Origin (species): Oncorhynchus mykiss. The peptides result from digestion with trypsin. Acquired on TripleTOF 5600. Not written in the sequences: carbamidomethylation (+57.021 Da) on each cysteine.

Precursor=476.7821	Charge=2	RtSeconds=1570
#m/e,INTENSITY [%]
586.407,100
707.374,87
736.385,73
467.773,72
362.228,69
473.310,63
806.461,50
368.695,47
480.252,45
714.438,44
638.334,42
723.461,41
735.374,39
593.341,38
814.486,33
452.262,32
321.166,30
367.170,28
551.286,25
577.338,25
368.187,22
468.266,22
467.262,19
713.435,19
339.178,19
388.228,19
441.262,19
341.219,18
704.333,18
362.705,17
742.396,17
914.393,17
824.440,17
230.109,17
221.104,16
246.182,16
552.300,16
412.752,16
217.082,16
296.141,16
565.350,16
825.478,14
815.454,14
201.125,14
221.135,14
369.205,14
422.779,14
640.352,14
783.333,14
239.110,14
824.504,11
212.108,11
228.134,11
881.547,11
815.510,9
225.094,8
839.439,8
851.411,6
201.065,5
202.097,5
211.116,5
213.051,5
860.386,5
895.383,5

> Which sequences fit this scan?
AGTHILNVK
Assignment confidence: firm

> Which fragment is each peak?
230.11	b3
246.18	y2
339.18	a4
341.22	internal ILN
362.23	y6++
367.17	b4
412.75	y7++
441.26	y8++
452.26	a5
467.77	prec-H2O++
468.27	prec-NH3++
473.31	y4
480.25	b5
593.34	b6
707.37	b7
723.46	y6
806.46	b8
824.50	y7

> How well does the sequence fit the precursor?
Using the theoretical m/z of 476.7824, one obtains an error of -0.5 ppm.

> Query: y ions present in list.
y2, y4, y6, y7 and y8.

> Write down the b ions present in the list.
b3, b4, b5, b6, b7 and b8.

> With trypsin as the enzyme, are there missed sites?
Missed sites: 0.